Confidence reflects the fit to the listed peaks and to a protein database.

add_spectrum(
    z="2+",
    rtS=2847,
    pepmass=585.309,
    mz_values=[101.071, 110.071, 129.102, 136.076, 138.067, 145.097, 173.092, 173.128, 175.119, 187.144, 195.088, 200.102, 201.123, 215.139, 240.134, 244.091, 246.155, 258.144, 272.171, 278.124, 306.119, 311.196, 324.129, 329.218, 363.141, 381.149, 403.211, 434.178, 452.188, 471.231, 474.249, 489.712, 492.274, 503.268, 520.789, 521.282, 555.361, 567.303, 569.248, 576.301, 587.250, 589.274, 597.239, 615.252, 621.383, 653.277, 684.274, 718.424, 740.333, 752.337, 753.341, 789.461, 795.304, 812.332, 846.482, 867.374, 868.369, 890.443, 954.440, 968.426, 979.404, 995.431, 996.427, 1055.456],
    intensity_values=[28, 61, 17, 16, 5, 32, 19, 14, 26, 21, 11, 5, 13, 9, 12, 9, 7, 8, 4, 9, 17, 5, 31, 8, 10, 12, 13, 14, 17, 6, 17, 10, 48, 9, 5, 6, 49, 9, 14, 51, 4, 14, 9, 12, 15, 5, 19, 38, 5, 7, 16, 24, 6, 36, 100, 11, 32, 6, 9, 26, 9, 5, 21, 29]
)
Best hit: EGHGAYPVLAR
Assignment confidence: confident, 99%
Modifications: none; Molecular formula: C52H80N16O15; Monoisotopic mass: 1168.5989 Da; Intensity explained: 49%; Backbone bonds with an ion: 8 of 10; Measured neutral mass: 1168.603 Da
Peak assignments: y8 846.482 | immonium H 110.071 | parent-18^2 576.301 | y5 555.361 | y9^2 492.274 | y6 718.424 | b3 324.129 | y1 175.119 | y7 789.461 | b3-18 306.119 | b5 452.188 | immonium Y 136.076 | b5-18 434.178 | b6 615.252 | b4 381.149 | internal GH 195.088 | b4-18 363.141 | b6-18 597.239 | y2 246.155 | y10^2 520.789
Probable second peptide in the scan: ISGVQDC[+57.0215]YAR (2+, m/z 584.78): b2 201.123 | b3 258.144 | y4 569.248 | y5 684.274 | y6 812.332 | y8 968.426 | y9 1055.456

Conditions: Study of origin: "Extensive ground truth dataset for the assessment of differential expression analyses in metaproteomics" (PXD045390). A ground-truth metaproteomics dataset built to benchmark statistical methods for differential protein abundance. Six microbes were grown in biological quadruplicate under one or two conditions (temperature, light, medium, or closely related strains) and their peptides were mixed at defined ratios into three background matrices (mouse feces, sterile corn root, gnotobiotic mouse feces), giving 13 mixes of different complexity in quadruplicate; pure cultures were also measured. Proteins were cut into peptides with trypsin. The measurements used Orbitrap Exploris 480 as the mass spectrometer and HCD for fragmentation.